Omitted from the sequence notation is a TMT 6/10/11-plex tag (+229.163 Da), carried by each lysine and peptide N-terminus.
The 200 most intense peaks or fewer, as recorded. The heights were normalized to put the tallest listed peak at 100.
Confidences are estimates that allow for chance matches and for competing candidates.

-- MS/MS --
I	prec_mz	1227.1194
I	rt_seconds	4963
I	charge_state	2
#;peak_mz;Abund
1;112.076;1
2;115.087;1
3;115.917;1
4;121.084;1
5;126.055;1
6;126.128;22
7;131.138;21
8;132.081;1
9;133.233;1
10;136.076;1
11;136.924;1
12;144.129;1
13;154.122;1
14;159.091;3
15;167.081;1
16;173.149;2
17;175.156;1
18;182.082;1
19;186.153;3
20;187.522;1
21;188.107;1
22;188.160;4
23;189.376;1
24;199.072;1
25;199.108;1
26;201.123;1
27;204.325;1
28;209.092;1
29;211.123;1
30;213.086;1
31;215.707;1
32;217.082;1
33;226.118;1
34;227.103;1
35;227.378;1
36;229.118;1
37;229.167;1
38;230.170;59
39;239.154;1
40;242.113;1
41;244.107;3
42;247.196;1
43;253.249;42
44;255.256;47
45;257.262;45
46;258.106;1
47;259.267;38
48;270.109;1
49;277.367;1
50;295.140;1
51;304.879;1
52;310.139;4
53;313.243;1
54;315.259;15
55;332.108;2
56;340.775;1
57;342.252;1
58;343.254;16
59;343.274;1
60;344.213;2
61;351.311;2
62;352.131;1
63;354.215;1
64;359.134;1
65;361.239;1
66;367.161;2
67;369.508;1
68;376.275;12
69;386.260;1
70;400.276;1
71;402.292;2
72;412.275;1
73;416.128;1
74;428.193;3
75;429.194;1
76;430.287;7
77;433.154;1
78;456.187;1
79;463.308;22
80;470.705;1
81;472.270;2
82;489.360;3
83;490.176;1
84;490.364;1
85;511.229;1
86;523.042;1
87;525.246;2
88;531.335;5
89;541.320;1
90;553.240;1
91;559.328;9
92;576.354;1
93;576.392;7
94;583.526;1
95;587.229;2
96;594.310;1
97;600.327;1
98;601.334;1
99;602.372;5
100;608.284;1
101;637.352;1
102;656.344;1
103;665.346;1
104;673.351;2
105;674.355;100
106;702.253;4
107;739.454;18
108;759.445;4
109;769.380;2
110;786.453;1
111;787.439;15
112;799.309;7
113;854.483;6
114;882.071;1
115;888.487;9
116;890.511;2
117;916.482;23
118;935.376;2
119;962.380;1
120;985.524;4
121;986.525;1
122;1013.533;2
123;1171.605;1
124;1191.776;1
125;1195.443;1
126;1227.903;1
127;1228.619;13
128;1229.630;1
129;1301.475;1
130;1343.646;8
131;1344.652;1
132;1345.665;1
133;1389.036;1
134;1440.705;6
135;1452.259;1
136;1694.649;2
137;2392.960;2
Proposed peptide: ISEDIEPPN[Deamidated]GWMDYLSK (confidence 0.95)
Matched peaks: 376.275 [y1], 463.308 [y2], 576.392 [y3], 739.454 [y4], 854.483 [y5], 985.524 [y6], 1171.605 [y7], 1343.646 [y9], 1440.705 [y10], 769.380 [y11(2+)], 343.254 [b1], 430.287 [b2], 559.328 [b3], 674.355 [b4], 787.439 [b5], 916.482 [b6], 1013.533 [b7], 412.275 [b2-H2O], 541.320 [b3-H2O], 656.344 [b4-H2O], 315.259 [a1], 402.292 [a2], 531.335 [a3], 759.445 [a5], 888.487 [a6], 199.072 [int. SE-H2O], 199.108 [int. EP-CO], 201.123 [int. LS], 209.092 [int. EP-H2O], 213.086 [int. PN[Deamidated]], 217.082 [int. SE], 227.103 [int. EP], 229.118 [int. DI], 244.107 [int. GW], 270.109 [int. PN[Deamidated]G], 310.139 [int. PPN[Deamidated]], 332.108 [int. SED], 359.134 [int. N[Deamidated]GW], 367.161 [int. PPN[Deamidated]G], 433.154 [int. WMD], 456.187 [int. PN[Deamidated]GW], 490.176 [int. N[Deamidated]GWM], 553.240 [int. PPN[Deamidated]GW], 587.229 [int. PN[Deamidated]GWM], 702.253 [int. PN[Deamidated]GWMD], 136.076 [imm. Y], 159.091 [imm. W], 230.170 [cleaved tag], 126.128 [reporter], 131.138 [reporter], 986.525 [y6+i], 1344.652 [y9+i]

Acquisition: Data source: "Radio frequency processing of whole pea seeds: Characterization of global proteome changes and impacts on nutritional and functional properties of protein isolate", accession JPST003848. This one is from Lathyrus oleraceus subsp. oleraceus. Conditions of this sample: material: seed protein isolate. The sample was digested using trypsin. Instrument = Q Exactive.